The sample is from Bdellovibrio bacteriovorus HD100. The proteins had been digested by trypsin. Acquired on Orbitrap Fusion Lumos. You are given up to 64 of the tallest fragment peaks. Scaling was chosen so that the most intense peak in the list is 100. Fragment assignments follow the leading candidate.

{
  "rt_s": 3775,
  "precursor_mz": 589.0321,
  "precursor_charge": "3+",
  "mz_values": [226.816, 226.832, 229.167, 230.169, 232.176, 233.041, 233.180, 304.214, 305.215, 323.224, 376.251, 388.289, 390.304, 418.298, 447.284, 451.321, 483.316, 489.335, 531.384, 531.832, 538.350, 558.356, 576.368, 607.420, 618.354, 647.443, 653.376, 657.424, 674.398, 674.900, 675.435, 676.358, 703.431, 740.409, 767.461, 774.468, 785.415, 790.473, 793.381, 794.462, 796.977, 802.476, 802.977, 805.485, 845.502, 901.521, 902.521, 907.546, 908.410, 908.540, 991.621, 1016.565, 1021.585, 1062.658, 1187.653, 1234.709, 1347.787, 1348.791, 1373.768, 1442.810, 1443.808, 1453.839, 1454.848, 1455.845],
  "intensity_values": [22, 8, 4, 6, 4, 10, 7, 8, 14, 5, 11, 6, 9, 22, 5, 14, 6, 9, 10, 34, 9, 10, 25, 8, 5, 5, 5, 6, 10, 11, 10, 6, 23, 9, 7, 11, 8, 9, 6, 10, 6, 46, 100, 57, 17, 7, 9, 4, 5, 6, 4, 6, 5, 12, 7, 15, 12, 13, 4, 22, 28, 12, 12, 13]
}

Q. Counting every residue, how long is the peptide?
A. The peptide is 11 residues long.

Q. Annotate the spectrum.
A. 607.420 (y(2)), 304.214 (y(2) 2+), 991.621 (y(6)), 1062.658 (y(7)), 531.832 (y(7) 2+), 1234.709 (y(9)), 1347.787 (y(10)), 674.398 (y(10) 2+), 418.298 (b(1)), 531.384 (b(2)), 703.431 (b(4)), 774.468 (b(5)), 845.502 (b(6)), 790.473 (y(4)-NH3), 390.304 (a(1)), 675.435 (a(4)), 305.215 (whole tag), 674.900 (y(10) 2+ iso1), 1348.791 (y(10) iso1)

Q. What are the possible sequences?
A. (+304.21)-LIGDAALAEK(+304.21)R - confident

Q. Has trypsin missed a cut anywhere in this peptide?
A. The peptide has 1, after K10.

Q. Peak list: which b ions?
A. b1, b2, b4, b5 and b6.

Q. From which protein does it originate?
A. Phosphoglycerol transferase (Bd2574, Q6MK39), residues 521 to 531.